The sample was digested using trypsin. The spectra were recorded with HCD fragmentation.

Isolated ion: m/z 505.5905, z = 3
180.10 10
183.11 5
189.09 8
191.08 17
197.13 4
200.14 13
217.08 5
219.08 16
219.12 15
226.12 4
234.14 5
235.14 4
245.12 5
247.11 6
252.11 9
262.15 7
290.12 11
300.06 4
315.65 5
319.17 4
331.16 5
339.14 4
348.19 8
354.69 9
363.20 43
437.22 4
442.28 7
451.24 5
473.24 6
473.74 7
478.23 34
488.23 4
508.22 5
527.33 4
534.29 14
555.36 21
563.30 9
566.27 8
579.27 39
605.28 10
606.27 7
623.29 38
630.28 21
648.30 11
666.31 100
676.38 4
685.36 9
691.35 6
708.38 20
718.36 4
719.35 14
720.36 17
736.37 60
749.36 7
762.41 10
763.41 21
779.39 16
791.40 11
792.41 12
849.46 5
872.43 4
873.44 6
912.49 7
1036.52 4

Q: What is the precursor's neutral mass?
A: 1513.750 Da [(m/z − 1.00728) × 3].

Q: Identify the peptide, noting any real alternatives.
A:
1. NLNHSGIISTDTSR, probability 99%

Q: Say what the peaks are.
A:
189.09 int(ST)
200.14 a2
217.08 int(TD)
245.12 y2-NH3
252.11 int(NH)
262.15 y2
339.14 int(NHS)
363.20 y3
478.23 y4
566.27 b5
579.27 y5
605.28 b6-H2O
606.27 b6-NH3
623.29 b6
648.30 y6-H2O
666.31 y6
708.38 a7
718.36 b7-H2O
719.35 b7-NH3
736.37 b7
779.39 y7
849.46 b8
1036.52 y10
Further peaks fit a co-eluting peptide: M(+15.99)AAWSVNSK [z=2] - b2 219.08, y2 234.14, b3 290.12, y3 348.19, y5 534.29, y6 720.36, y7 791.40